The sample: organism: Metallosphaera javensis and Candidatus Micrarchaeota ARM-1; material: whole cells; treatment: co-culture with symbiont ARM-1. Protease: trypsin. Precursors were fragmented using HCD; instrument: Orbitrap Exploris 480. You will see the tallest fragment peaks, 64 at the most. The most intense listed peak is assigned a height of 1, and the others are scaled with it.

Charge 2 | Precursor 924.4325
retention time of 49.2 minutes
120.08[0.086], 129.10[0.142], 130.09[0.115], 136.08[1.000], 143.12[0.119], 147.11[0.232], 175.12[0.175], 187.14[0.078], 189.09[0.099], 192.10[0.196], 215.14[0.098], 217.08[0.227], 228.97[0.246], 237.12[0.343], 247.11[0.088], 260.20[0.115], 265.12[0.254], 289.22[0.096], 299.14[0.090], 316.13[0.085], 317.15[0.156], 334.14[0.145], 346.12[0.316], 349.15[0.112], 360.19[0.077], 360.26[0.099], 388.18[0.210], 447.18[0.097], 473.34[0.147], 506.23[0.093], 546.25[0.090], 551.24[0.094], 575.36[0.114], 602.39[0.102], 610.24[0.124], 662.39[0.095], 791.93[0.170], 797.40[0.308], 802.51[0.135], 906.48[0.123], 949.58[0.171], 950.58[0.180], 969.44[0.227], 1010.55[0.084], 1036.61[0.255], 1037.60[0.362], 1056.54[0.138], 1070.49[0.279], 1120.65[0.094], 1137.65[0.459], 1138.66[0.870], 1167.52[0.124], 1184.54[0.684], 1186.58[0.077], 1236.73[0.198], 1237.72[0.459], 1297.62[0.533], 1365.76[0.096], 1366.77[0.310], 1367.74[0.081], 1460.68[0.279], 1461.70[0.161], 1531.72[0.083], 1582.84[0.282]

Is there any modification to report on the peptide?
No, none to report.

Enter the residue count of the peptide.
17 residues long.

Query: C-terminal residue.
R, arginine.

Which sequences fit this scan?
TTNAYINTGDGYSMALR
Confidence: 99%
Runners-up: -

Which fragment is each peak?
- 136.08: imm Y
- 175.12: y1
- 299.14: b3-H2O
- 317.15: b3
- 349.15: NAY internal
- 388.18: b4
- 551.24: b5
- 797.40: y7
- 969.44: y9
- 1070.49: y10
- 1167.52: y11-NH3
- 1184.54: y11
- 1297.62: y12
- 1460.68: y13
- 1531.72: y14